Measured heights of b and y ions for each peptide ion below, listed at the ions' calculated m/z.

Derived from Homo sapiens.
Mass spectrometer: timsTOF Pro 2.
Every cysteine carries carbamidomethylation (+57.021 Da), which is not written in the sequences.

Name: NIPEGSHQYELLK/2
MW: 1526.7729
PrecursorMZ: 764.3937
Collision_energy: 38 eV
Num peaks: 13
325.187 38 b3
502.324 44 y4
598.283 79 b6
665.387 77 y5
793.445 89 y6
930.504 75 y7
1017.536 47 y8
1026.464 39 b9
1074.558 39 y9
1155.506 100 b10
1203.600 84 y10
1268.591 23 b11
1300.653 95 y11

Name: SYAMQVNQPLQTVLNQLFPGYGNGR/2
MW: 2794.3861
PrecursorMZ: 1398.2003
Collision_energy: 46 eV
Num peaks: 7
720.342 77 y7
794.350 9 b7
867.411 83 y8
922.409 63 b8
980.495 61 y9
1108.553 100 y10
1573.804 47 b14

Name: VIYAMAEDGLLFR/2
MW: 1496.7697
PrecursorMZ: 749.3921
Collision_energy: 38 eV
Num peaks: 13
213.160 53 b2
376.223 42 b3
435.271 66 y3
548.355 47 y4
605.377 38 y5
649.338 42 b6
720.404 100 y6
849.446 28 y7
920.484 61 y8
1051.524 93 y9
1122.561 53 y10
1285.625 89 y11
1398.709 24 y12

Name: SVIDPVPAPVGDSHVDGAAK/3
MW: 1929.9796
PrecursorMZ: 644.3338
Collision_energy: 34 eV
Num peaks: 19
300.192 50 b3
346.208 42 y4
415.219 39 b4
528.259 91 y11^2
560.304 15 y6
576.786 100 y12^2
612.304 54 y13^2
660.831 57 y14^2
697.363 23 y7
710.365 33 y15^2
758.891 49 y16^2
784.395 71 y8
816.405 37 y17^2
899.422 29 y9
956.443 43 y10
1055.512 36 y11
1152.564 52 y12
1223.601 40 y13
1320.654 30 y14

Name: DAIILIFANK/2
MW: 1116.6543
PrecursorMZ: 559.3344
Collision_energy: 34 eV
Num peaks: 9
261.156 68 y2
300.155 10 b3
332.193 72 y3
413.239 86 b4
479.261 100 y4
592.345 70 y5
705.429 77 y6
818.513 10 y7
931.598 37 y8

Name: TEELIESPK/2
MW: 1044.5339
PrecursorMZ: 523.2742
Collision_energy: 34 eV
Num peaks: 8
331.198 35 y3
360.140 26 b3
460.240 76 y4
473.224 51 b4
573.324 29 y5
686.408 80 y6
815.451 100 y7
944.494 68 y8